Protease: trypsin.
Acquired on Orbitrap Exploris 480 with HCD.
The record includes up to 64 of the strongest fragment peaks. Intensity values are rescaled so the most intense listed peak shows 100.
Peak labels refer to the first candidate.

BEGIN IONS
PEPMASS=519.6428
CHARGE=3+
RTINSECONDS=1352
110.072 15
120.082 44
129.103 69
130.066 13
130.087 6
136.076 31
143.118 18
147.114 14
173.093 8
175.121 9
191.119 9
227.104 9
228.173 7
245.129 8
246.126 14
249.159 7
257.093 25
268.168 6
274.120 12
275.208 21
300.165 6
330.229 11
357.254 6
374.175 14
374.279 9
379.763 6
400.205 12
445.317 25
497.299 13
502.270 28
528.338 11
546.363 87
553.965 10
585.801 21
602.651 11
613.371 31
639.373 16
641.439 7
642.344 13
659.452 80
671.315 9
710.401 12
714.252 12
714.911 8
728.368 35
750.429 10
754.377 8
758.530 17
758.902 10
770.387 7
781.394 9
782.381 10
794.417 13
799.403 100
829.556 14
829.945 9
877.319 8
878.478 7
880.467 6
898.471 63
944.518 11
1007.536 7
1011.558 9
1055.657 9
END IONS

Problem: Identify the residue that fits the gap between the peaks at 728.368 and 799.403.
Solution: Peak-to-peak difference 71.035; matches alanine (A), residue mass 71.037.

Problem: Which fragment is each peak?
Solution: y1 +K at 147.11 | y2 +K at 275.21 | y3 +V at 374.28 | y4 +A at 445.32 | y5 +T at 546.36 | y6 +L at 659.45 | y6++ at 330.23 | y7++ +V at 379.76 | y8 +A at 829.56 | y10 +PE at 1055.66 | y13++ +PFE at 714.91 | b4 at 502.27 | b5++ +P at 300.17 | b6 +E at 728.37 | b7 +A at 799.40 | b7++ at 400.21 | b8 +V at 898.47 | b9 +L at 1011.56 | y1-H2O at 129.10 | y1-NH3 at 130.09 | y3-NH3 at 357.25 | y6-H2O at 641.44 | b7-H2O at 781.39 | b7-NH3 at 782.38 | b8-H2O at 880.47 | internal TA at 173.09 | internal EP at 227.10 | internal VK at 228.17 | internal PF at 245.13 | internal PFE at 374.18 | imm. F at 120.08

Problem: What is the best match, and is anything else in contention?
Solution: KPFEPEAVLTAVKK
Estimated probability: 99%

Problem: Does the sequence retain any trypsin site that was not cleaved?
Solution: 1 found, after K13.

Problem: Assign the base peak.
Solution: m/z 799.403 represents b7, namely the first 7 residues (KPFEPEA), charge 1+.

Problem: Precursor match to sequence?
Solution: The theoretical value, m/z 519.6397, yields a relative error of +5.9 ppm.

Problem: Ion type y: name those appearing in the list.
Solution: y1, y2, y3, y4, y5, y6, y7, y8, y10 and y13.